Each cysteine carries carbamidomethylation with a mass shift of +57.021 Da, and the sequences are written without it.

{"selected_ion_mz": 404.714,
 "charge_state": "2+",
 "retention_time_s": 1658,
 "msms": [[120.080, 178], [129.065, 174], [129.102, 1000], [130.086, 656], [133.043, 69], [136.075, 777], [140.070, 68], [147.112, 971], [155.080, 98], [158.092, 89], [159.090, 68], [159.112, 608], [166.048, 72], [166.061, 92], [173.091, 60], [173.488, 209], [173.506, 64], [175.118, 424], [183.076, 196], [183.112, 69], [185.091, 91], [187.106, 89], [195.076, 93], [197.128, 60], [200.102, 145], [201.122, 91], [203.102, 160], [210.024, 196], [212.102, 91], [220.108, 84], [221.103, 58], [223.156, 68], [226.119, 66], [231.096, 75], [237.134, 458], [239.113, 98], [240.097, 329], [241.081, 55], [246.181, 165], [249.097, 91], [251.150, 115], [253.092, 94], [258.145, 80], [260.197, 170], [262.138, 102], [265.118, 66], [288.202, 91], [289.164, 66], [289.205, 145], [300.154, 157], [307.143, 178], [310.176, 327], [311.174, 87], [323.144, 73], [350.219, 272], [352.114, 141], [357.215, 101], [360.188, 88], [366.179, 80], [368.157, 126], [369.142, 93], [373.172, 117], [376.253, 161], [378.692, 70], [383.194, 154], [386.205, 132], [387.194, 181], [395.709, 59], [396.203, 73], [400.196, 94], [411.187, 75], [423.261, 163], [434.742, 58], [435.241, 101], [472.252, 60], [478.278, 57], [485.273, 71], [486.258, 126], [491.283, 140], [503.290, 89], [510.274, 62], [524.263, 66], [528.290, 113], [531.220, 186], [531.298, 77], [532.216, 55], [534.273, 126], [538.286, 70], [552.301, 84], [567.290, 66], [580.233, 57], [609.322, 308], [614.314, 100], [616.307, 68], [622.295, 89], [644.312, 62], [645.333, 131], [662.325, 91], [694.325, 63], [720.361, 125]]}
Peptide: AQADIYK (strong)
Modified residues: none; Elemental formula: C36H57N9O12; Theoretical neutral mass: 807.4127 Da; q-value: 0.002; Protein match: NF-kappa-B essential modulator (Ikbkg, O88522); Position in protein: 296-302; Species: Mus musculus; Measured neutral mass: 807.413 Da
Explained peaks: 129.102 is y1-H2O | 147.112 is y1 | 136.075 is Y immonium | 130.086 is y1-NH3 | 310.176 is y2 | 609.322 is y5 | 183.076 is b2-NH3 | 423.261 is y3 | 300.154 is internal-ADI | 200.102 is b2 | 368.157 is b4-H2O | 720.361 is y6-NH3 | 369.142 is b4-NH3 | 360.188 is y6-H2O++ | 396.203 is precursor-NH3++ | 538.286 is y4 | 395.709 is precursor-H2O++

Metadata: The sample was sourced from Mus musculus. Enzyme: trypsin. Fragmentation: HCD; instrument: Orbitrap Fusion Lumos.